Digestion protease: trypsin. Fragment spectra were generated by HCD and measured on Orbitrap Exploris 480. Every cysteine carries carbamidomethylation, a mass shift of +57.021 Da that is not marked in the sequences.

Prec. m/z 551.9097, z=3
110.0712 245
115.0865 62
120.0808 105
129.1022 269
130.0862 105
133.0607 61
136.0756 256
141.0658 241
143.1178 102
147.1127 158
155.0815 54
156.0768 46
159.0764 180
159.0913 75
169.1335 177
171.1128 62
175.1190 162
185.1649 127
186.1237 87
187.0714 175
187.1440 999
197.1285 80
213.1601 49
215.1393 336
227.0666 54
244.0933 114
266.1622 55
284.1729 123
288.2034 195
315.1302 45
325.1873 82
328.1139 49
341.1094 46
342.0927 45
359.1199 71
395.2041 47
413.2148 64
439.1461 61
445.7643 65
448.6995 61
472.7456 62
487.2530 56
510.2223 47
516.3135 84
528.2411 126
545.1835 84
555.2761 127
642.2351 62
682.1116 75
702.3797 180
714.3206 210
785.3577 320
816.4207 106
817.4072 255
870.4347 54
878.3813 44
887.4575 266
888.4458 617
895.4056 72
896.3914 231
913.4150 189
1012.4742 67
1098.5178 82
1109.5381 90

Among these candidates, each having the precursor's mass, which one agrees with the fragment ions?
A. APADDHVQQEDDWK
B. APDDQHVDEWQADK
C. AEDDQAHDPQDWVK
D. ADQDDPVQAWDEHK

Candidate D, ADQDDPVQAWDEHK. Matching b and y ions: 1 for A, 2 for B, 1 for C and 13 for D.

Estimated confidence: 99%
Peaks accounted for:
ion	m/z
immonium H	110.0712
y1-18	129.1022
y1-17	130.0862
y1	147.1127
a2	159.0764
immonium W	159.0913
b2	187.0714
y2-18	266.1622
y2	284.1729
b3	315.1302
internal-PVQ	325.1873
internal-DDP	328.1139
internal-DQD	359.1199
y3-18	395.2041
y3	413.2148
y7-17^2+	448.6995
y4	528.2411
b5	545.1835
y9^2+	555.2761
b6	642.2351
y5	714.3206
y6	785.3577
y7-18	895.4056
y7-17	896.3914
y7	913.4150
y9	1109.5381
Likely also present: TLANGEVELR [z=2] - y1 175.1190, b2 215.1393, y2 288.2034, y4 516.3135, y6 702.3797, y7 816.4207, y8 887.4575